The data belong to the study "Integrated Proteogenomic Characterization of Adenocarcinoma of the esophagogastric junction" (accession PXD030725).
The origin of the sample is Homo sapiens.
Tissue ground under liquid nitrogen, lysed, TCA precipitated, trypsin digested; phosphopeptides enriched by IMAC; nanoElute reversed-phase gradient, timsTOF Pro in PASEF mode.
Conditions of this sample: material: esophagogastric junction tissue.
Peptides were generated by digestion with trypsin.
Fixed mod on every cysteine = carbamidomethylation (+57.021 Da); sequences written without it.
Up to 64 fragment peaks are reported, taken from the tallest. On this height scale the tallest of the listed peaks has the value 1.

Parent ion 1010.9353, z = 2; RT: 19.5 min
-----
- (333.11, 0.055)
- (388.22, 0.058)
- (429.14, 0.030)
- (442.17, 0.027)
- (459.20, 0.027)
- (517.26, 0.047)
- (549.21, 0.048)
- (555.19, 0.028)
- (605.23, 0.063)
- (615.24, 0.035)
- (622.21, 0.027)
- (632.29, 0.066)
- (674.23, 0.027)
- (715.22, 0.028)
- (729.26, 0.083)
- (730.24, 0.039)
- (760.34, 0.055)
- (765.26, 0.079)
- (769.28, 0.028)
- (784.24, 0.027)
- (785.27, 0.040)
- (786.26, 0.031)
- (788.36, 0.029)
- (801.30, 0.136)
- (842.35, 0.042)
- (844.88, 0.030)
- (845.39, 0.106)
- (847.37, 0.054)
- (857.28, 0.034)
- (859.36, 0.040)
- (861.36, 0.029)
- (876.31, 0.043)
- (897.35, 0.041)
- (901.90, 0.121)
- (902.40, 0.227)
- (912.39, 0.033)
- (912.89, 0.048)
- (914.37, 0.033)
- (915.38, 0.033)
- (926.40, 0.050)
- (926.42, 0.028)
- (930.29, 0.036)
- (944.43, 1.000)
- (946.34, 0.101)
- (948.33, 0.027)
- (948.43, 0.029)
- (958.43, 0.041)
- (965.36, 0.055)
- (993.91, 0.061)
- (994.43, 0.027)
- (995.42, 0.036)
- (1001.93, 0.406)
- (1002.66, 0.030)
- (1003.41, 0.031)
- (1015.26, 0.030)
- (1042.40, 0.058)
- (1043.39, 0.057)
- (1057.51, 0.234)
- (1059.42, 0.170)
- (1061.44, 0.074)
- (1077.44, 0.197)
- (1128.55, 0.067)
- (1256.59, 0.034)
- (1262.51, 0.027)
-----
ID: W[Dioxidation]NNTGCQALPSQDEGPSK
Estimated probability: 0.90
Modified residues: dioxidation on W1
Monoisotopic mass: 2019.8592 Da
Precursor error: -1.6 ppm
Explained intensity: 62%
Bonds covered: 12 of 17
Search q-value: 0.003
From protein: Polymeric immunoglobulin receptor (PIGR, P01833)
Location: 498-515
Organism: Homo sapiens
Fragment matches:
388.22  y4
517.26  y5
632.29  y6
760.34  y7
847.37  y8
944.43  y9
1057.51  y10
1128.55  y11
1256.59  y12
844.88  y16²⁺
901.90  y17²⁺
605.23  b5
765.26  b6
1077.44  b9
926.42  y9-H2O
946.34  b8-H2O
1059.42  b9-H2O
1001.93  parent-H2O²⁺
902.40  y17²⁺ iso1